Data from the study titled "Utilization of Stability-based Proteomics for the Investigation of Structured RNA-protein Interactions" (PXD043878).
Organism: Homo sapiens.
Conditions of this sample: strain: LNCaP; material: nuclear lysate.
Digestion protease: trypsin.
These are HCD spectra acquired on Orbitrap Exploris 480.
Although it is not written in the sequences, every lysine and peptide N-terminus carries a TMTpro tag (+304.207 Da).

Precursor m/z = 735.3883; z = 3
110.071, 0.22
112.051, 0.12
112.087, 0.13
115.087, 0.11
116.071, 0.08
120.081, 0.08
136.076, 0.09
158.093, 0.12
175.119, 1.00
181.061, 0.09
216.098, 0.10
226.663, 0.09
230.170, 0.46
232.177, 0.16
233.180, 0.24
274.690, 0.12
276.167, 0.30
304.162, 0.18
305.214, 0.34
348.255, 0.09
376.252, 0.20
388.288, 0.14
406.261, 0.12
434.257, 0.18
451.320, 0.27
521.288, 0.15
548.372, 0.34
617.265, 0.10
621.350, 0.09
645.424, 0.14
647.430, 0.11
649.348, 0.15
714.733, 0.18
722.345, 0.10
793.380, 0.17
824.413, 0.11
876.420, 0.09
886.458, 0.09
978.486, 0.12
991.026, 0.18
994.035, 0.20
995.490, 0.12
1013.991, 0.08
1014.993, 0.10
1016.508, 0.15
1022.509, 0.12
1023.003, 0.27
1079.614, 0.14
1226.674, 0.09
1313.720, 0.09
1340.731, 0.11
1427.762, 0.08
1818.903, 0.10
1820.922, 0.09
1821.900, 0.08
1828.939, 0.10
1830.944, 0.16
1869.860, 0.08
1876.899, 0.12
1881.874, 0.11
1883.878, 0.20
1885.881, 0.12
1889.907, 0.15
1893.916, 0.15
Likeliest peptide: ESQQSNFGTGEQKR, 0.99
Mods: only the fixed ones; Mass error: -2.2 ppm; Intensity explained: 29%; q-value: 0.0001; Observed mass: 2203.143 Da; Stretches of unproven order: G8-K13
Fragment annotation: {"y_1": 175.119, "y_7": 1079.614, "y_8": 1226.674, "y_9": 1340.731, "y_10": 1427.762, "b_1": 434.257, "b_2": 521.288, "b_3": 649.348, "b_6": 978.486, "y_1-NH3": 158.093, "a_1": 406.261, "a_3": 621.350, "internal-GTG": 216.098, "immonium R-NH3": 112.087, "immonium F": 120.081, "whole tag": 305.214}